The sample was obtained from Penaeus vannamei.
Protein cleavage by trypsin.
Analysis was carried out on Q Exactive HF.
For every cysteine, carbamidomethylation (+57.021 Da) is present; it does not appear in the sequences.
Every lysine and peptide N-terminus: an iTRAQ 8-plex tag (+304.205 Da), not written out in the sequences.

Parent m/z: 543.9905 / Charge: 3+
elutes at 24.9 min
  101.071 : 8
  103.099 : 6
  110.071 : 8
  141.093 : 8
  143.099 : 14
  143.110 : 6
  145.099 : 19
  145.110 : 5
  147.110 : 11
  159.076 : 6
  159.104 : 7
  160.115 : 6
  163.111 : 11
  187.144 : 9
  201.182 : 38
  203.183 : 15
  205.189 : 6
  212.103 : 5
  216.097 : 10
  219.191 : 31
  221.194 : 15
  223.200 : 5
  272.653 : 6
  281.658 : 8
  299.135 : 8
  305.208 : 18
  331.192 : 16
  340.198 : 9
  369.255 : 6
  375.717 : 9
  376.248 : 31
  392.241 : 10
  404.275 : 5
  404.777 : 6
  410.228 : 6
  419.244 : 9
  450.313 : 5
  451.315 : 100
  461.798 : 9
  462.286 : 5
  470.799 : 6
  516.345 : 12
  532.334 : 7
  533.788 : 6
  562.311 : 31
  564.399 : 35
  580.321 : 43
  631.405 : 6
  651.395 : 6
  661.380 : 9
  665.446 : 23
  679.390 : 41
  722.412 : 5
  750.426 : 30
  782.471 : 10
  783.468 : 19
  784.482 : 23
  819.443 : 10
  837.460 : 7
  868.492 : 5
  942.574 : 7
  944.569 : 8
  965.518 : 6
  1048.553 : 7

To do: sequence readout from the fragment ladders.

At charge 3+, a precursor m/z of 543.9905 gives a neutral mass of 1628.950 Da.

With water plus a proton (19.018) as the starting point, the y ladder from the C-terminus reads:
y1 451.315: +432.297 = K(+304.21)
y2 564.399: +113.084 = L/I
y3 665.446: +101.047 = T
The last y ion falls 964.51 short of MH+, which corresponds to unidentified residues

Starting from a proton (1.007), the b series reads from the N-terminus:
b1 392.241: +391.234 = S with the terminal +304.21
b3 580.321: +188.080 = tentatively G + M, or S + T, order unknown
b4 679.390: +99.069 = V
b5 750.426: +71.036 = A
b6 837.460: +87.034 = S
b7 965.518: +128.058 = Q
Gap from the last b ion to MH+ - H2O: 646.43 = unidentified residues

Combined: S[gap 188.080]VASQTLK. These steps give only the mass of each gap. Each L may be isoleucine.

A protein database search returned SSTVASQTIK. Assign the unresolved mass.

188.080 Da is ST, whose residues add up to 188.080.
Total: 1628.956 Da calculated, 1628.950 Da from the precursor.

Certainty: near certain
Ion assignments: imm Q = 101.071, int AS = 159.076, int SQ = 216.097, cleaved tag = 305.208, b1 = 392.241, y1 = 451.315, b3-H2O = 562.311, y2 = 564.399, b3 = 580.321, a4 = 651.395, b4-H2O = 661.380, y3 = 665.446, b4 = 679.390, b5 = 750.426, b6-H2O = 819.443, b6 = 837.460, b7 = 965.518, b8-H2O = 1048.553